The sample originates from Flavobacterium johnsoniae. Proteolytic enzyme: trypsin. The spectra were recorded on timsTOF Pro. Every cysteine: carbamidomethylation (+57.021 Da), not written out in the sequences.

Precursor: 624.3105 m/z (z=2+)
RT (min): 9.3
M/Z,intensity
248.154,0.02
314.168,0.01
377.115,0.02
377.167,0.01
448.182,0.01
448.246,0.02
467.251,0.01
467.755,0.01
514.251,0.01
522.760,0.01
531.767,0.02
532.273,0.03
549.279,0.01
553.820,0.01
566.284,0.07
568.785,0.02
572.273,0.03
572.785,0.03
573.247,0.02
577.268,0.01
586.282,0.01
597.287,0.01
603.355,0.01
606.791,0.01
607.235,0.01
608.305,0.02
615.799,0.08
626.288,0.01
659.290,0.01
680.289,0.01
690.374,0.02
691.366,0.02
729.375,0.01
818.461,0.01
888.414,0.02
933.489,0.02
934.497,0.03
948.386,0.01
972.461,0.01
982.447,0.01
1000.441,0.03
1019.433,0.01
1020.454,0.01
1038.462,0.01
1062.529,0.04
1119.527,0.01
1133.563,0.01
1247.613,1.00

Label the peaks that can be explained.
y4+ (448.25), y8++ (467.25), y8++ M+1 (467.76), y9-H2O++ (522.76), y9++ (531.77), parent-NH3++ (615.80), y6+ (690.37), y7+ (818.46), y8+ (933.49), a9+ (972.46), b9-H2O+ (982.45), b9+ (1000.44), y9+ (1062.53), y10+ (1133.56), parent+ (1247.61)

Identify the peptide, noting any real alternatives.
NAEDKELAETK [99%]

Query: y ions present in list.
y4, y6, y7, y8, y9 and y10.

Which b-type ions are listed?
b9.

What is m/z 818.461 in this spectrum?
The ion y7+ gives the peak at m/z 818.461; it corresponds to the last 7 residues (KELAETK), charge 1+.

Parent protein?
Calcineurin-like phosphoesterase (SAMN05444388_102505, A0A1M5JGP1), residues 109 to 119.